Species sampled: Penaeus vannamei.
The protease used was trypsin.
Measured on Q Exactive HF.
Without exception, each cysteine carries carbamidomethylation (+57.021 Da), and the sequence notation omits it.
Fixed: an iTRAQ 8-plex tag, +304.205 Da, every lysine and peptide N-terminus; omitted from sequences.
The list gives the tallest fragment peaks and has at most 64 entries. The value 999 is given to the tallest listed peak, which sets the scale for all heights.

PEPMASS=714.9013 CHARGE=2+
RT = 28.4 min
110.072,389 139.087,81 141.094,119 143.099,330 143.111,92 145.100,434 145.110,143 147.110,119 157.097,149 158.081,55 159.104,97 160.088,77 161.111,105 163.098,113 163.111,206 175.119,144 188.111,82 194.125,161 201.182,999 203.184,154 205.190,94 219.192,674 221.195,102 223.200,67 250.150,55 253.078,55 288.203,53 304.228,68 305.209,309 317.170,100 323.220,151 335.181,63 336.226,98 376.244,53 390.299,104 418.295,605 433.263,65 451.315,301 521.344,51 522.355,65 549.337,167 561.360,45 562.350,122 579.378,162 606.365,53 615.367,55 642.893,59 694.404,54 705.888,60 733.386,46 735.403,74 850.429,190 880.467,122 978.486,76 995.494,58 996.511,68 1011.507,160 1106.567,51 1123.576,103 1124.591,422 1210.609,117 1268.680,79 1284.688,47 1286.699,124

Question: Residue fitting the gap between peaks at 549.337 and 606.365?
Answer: gap=57.028; residue=glycine (G); residue mass=57.021

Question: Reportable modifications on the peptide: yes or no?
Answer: No, nothing to report.

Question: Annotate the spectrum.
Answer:
451.315,y1
579.378,y2
694.404,y3
880.467,y5
1011.507,y6
418.295,b1
549.337,b2
606.365,b3
735.403,b4
850.429,b5
978.486,b6
562.350,y2-NH3
390.299,a1
521.344,a2

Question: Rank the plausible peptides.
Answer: LMGEDQK (firm)

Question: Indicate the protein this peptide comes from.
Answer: Protein transport protein Sec24A (C7M84_024004, A0A3R7Q0I3), residues 898 to 904.

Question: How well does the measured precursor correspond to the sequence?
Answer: -1.6 ppm, based on a calculated m/z of 714.9025.

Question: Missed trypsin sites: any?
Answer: No missed sites.